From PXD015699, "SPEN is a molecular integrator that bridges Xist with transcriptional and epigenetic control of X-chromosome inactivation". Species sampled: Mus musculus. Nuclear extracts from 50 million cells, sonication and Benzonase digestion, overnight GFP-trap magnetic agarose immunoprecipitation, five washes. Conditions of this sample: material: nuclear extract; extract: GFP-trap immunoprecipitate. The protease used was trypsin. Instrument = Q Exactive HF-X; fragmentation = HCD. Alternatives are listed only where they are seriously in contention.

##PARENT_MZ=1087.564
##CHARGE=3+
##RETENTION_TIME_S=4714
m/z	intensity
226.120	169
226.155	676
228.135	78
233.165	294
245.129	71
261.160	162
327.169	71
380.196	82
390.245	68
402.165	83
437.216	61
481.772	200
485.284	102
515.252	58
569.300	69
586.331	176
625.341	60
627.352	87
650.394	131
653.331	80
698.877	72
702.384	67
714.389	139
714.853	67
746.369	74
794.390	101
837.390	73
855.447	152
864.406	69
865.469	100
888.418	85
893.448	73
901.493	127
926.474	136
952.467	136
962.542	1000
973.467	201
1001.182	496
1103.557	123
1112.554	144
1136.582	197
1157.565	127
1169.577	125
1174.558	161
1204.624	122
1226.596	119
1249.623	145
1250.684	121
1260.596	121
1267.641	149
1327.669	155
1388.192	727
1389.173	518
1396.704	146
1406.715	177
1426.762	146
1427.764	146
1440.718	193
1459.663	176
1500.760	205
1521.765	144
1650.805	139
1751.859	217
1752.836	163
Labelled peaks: {"y3": 390.245, "y5": 650.394, "y8": 962.542, "y8++": 481.772, "y12": 1406.715, "y13": 1521.765, "y14": 1650.805, "y15": 1751.859, "y19++": 1112.554, "y24++": 1388.192, "y26++": 1500.760, "b2": 261.160, "b12++": 698.877, "b11-NH3": 1250.684, "b11-H2O++": 625.341, "a2": 233.165}
Rank 1: IFPKPNLNITEEITEDSDEIPSQFISRK [good, 90%]
Chemical formula: C145H230N36O49; Calculated monoisotopic mass: 3259.6612 Da; Protein: RNA-binding region-containing protein 3 (Rnpc3, Q3UZ01); Position in protein: 363-390; Taxon: Mus musculus; Measured neutral mass: 3259.670 Da